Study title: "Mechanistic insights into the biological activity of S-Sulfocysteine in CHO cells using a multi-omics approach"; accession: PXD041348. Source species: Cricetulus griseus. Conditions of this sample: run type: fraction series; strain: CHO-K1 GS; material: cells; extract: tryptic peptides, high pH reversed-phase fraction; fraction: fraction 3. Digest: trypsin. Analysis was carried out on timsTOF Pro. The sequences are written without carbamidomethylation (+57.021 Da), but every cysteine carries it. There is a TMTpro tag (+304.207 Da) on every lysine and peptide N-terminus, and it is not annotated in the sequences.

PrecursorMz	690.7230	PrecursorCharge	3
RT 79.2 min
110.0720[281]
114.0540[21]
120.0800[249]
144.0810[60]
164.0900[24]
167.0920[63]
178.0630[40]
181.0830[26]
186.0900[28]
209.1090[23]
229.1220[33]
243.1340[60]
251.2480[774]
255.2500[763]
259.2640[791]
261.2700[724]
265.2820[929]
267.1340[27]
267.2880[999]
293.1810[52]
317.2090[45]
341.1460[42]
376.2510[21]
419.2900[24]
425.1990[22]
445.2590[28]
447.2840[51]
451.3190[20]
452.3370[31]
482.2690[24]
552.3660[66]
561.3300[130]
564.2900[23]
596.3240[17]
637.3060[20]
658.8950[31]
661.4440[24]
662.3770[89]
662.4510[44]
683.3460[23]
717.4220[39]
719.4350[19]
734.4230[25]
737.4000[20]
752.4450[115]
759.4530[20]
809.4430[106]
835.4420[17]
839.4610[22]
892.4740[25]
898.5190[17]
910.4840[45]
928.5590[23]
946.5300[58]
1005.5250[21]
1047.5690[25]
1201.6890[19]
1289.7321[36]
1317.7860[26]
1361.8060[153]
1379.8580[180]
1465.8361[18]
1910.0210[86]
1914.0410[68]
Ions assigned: y1 +K at 451.3190, y2 +T at 552.3660, y4 +AE at 752.4450, y5 2+ +H at 445.2590, y6 +G at 946.5300, y7 +T at 1047.5690, b1 +A at 376.2510, b2 +A at 447.2840, b3 +N at 561.3300, b4 +T at 662.3770, b5 +F at 809.4430, b6 +T at 910.4840, b6-H2O at 892.4740, a2 at 419.2900, immonium H at 110.0720, immonium F at 120.0800
Hits: {"AANTFTITGHAETK": "99%"}
Formula: C79[13C]14H150N20[15N]4O28 | Calculated mass: 2069.1402 Da | Error: +3.3 ppm | Share of listed intensity explained: 17% | Measured neutral mass: 2069.147 Da